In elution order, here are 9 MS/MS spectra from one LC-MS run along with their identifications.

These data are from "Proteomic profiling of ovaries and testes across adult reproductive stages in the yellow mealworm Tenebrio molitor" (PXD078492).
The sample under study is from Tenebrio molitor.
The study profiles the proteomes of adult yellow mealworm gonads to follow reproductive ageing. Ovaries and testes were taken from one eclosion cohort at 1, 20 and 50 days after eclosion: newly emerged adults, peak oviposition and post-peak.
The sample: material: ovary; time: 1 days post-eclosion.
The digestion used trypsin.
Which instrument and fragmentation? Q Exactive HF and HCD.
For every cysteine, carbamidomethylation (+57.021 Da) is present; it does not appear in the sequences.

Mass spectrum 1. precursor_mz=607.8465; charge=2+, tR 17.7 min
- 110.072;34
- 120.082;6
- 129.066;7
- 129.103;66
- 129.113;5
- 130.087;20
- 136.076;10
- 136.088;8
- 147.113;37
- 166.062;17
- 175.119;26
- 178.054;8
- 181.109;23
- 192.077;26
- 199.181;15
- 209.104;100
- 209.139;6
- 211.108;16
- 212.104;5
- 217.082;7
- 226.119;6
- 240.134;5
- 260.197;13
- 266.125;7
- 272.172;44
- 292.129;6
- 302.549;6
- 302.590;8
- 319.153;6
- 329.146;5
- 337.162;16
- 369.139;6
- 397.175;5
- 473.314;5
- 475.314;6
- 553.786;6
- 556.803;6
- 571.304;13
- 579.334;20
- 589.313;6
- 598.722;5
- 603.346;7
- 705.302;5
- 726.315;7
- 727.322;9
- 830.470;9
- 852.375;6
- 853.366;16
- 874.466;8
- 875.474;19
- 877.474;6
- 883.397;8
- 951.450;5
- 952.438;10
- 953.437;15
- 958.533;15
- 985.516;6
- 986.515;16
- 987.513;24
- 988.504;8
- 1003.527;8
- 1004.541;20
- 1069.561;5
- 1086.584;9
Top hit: KQQNIVETVR [0.90]
Peaks accounted for:
y1 175.119
y5 603.346
y7 830.470
y8 958.533
y9 1086.584
y9-NH3 1069.561
b2-NH3 240.134
Imm-R 129.113

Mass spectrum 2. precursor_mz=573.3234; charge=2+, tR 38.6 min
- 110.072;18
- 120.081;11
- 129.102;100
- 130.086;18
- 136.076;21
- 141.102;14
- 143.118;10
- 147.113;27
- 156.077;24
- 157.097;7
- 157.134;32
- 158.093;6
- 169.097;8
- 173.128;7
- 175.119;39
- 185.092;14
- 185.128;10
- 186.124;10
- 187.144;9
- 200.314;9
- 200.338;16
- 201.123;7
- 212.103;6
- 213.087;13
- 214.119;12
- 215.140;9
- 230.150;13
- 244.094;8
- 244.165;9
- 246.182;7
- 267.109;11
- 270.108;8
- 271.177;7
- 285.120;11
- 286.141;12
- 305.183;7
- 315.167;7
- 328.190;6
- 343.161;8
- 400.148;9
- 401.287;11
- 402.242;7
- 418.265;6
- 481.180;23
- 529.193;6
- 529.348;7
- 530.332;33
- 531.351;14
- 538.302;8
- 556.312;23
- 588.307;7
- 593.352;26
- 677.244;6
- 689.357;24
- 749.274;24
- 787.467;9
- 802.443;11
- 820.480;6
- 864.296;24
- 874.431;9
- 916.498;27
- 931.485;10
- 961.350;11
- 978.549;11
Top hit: TKEEALDLVK [0.90]
Peaks accounted for:
y1 147.113
y2 246.182
y8 916.498
b2 230.150
y1-H2O 129.102
y1-NH3 130.086

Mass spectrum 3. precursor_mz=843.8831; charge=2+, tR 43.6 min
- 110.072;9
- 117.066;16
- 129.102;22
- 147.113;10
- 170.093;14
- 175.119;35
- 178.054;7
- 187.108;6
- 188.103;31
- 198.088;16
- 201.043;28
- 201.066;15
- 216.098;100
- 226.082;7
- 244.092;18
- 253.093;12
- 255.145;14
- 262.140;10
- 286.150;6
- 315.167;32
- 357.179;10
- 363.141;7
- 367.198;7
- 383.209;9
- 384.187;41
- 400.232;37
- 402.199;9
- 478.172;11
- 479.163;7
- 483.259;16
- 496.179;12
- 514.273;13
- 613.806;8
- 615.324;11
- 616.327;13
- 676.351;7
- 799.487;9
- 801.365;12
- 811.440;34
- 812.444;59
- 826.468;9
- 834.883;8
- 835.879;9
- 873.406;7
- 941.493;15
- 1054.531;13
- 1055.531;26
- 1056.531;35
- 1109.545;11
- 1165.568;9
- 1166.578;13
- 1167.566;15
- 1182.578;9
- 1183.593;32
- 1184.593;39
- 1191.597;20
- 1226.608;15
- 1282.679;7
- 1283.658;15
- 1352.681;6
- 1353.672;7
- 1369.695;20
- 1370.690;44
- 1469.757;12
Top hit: ENHDPEDVDKFVDK [0.90]
Peaks accounted for:
y1 147.113
y2 262.140
y10 1191.597
b2 244.092
b4 496.179
y1-H2O 129.102
b2-H2O 226.082
b3-H2O 363.141
b4-H2O 478.172
a2 216.098
parent-H2O++ 834.883
Imm-H 110.072

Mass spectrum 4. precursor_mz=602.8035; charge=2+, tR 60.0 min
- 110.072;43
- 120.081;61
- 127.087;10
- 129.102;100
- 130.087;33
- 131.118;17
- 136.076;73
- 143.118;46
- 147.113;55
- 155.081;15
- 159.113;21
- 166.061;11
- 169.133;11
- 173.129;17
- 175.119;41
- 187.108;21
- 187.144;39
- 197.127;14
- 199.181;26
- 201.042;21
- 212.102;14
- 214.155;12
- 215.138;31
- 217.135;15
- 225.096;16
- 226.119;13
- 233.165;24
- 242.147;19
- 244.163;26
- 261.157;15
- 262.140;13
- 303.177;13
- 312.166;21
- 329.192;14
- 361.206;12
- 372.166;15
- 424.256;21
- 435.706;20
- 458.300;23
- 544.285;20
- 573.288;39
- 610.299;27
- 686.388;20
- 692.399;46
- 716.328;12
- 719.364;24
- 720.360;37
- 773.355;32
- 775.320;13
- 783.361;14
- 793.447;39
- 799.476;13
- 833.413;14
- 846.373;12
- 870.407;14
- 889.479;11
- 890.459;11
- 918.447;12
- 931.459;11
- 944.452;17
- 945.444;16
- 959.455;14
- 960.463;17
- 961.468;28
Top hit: IFSHFPDVDK [0.99]
Peaks accounted for:
y1 147.113
y2 262.140
y3 361.206
y5 573.288
y6 720.360
y8 944.452
b2 261.157
y1-H2O 129.102
y1-NH3 130.087
a2 233.165
int FSH 372.166
Imm-H 110.072
Imm-F 120.081

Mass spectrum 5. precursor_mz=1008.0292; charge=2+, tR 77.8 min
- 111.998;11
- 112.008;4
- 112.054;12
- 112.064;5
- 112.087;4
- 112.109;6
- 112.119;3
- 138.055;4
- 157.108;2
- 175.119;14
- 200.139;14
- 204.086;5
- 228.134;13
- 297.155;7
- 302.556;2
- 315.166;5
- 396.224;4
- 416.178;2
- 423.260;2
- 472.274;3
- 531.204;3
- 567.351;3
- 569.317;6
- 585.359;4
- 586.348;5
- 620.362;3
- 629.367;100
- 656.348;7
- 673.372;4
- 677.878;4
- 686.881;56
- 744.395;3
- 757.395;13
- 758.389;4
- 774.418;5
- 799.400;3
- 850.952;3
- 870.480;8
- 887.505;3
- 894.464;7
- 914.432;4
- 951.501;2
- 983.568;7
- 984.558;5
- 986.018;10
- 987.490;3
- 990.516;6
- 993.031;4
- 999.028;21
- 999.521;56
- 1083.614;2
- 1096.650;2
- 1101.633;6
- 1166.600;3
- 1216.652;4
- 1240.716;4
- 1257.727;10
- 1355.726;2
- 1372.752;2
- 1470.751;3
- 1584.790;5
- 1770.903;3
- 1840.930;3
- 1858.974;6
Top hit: NISVNDDGSILITSPTGRR [0.99]
Peaks accounted for:
y1 175.119
y5 586.348
y6 673.372
y7 774.418
y8 887.505
y12 1257.727
y12++ 629.367
y13 1372.752
y13++ 686.881
y14++ 744.395
y16++ 850.952
y17++ 894.464
b2 228.134
b3 315.166
b18 1840.930
y1-H2O 157.108
y5-NH3 569.317
y6-NH3 656.348
y7-NH3 757.395
y8-NH3 870.480
y9-NH3 983.568
y10-NH3 1096.650
y12-H2O++ 620.362
y13-NH3 1355.726
y13-H2O++ 677.878
y14-NH3 1470.751
y15-NH3 1584.790
y17-NH3 1770.903
b3-H2O 297.155
b4-H2O 396.224
a2 200.139
parent-H2O++ 999.028
parent-NH3++ 999.521
int SVND 416.178
Imm-R-NH3 112.087

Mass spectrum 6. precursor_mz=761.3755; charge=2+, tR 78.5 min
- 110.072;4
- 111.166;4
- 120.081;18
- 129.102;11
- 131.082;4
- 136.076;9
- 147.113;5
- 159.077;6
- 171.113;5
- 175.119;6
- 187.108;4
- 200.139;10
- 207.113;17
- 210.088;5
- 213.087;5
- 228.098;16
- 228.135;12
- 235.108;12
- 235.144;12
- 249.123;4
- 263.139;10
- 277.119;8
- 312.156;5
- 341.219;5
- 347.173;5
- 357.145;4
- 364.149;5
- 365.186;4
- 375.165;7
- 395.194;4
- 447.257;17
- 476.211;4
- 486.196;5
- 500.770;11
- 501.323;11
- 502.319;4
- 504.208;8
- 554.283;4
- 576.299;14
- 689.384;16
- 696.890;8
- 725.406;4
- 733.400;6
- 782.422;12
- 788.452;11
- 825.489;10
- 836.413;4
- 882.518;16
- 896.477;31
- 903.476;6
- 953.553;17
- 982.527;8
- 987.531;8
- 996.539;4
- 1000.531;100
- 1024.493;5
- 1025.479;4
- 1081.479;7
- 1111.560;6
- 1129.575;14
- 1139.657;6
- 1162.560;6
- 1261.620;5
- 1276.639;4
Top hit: GTSFEPDVLEGGSVK [0.99]
Peaks accounted for:
y1 147.113
y5 447.257
y6 576.299
y7 689.384
y8 788.452
y9 903.476
y10 1000.531
y10++ 500.770
y11 1129.575
y12 1276.639
b2 159.077
y1-H2O 129.102
y10-H2O 982.527
y11-H2O 1111.560
b3-H2O 228.098
b4-H2O 375.165
b5-H2O 504.208
a2 131.082
int SV 187.108
int SF-CO 207.113
int PD 213.087
int SF 235.108
int FE-CO 249.123
int FE 277.119
int PDV 312.156
int SFE 364.149
int PDVLE 554.283
Imm-F 120.081

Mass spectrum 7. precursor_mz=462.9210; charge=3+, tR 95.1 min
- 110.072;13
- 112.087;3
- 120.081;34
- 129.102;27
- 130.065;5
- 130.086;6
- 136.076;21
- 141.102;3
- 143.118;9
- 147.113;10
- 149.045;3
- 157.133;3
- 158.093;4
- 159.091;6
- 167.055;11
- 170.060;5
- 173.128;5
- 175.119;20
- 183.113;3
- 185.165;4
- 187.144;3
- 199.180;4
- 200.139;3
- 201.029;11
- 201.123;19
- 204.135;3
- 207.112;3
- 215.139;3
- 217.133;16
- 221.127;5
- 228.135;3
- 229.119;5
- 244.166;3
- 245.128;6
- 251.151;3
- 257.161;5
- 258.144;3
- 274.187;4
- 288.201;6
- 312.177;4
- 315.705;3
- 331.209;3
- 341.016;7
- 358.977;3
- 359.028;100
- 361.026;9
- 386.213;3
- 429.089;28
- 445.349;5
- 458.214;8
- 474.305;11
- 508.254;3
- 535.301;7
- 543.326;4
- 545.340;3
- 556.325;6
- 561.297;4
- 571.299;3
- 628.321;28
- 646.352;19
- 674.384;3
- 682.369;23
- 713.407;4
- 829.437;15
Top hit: RWDLGIGDSLVR [0.99]
Peaks accounted for:
y1 175.119
y2 274.187
y4 474.305
y6 646.352
b3 458.214
b4 571.299
b5 628.321
y1-NH3 158.093
y2-NH3 257.161
Imm-R-NH3 112.087
Imm-W 159.091

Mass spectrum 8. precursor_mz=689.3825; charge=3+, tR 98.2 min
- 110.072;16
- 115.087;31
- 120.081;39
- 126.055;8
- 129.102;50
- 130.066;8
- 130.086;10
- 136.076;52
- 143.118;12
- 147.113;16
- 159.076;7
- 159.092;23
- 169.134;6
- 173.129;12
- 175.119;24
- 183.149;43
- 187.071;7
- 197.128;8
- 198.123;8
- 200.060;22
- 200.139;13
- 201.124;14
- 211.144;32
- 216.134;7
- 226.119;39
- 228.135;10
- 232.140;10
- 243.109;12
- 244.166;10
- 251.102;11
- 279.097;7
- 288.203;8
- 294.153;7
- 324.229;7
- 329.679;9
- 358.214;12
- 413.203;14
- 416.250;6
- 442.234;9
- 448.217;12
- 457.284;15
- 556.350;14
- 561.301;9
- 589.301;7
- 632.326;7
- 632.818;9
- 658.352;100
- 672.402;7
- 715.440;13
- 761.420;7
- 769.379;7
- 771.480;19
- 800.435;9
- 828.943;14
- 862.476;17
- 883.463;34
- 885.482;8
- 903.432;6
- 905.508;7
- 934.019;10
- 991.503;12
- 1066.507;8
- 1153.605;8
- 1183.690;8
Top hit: SKPIFVVPLSDPQPLSEGR [0.99]
Peaks accounted for:
y1 175.119
y2 232.140
y4 448.217
y5 561.301
y6 658.352
y6++ 329.679
y8 883.463
y8++ 442.234
b2 216.134
b6 672.402
b7 771.480
b11 1183.690
y7-NH3 769.379
b2-H2O 198.123
int PIF 358.214
int PLSD 413.203
int PIFV 457.284
int PIFVV 556.350
Imm-F 120.081

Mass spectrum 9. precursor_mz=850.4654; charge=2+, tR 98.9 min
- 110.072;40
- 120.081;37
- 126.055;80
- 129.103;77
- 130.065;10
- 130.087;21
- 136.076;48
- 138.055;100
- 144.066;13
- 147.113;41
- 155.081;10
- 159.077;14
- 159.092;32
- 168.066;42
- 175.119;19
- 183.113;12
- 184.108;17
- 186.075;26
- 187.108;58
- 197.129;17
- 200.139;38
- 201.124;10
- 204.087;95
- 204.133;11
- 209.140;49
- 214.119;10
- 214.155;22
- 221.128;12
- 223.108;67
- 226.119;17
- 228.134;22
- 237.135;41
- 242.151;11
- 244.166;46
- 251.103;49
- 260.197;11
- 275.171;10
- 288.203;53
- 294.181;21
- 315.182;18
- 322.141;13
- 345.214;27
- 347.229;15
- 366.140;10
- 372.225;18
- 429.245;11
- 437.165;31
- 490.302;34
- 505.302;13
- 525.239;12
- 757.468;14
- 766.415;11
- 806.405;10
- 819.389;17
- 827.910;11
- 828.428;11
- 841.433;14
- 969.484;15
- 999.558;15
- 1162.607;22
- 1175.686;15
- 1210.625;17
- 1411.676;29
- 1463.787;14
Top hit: HVSSNPFISLQPVFK [0.90]
Peaks accounted for:
y1 147.113
y2 294.181
y4 490.302
y10 1175.686
y13 1463.787
b2 237.135
b5 525.239
b9 969.484
b11 1210.625
y1-H2O 129.103
y1-NH3 130.087
a2 209.140
Imm-H 110.072
Imm-F 120.081
Probably co-isolated: SYADVYNEANLLTPK, charge 2, m/z 849.42; its peaks: y2 244.166, b2 251.103, b3 322.141, y3 345.214, b4 437.165, y10 1162.607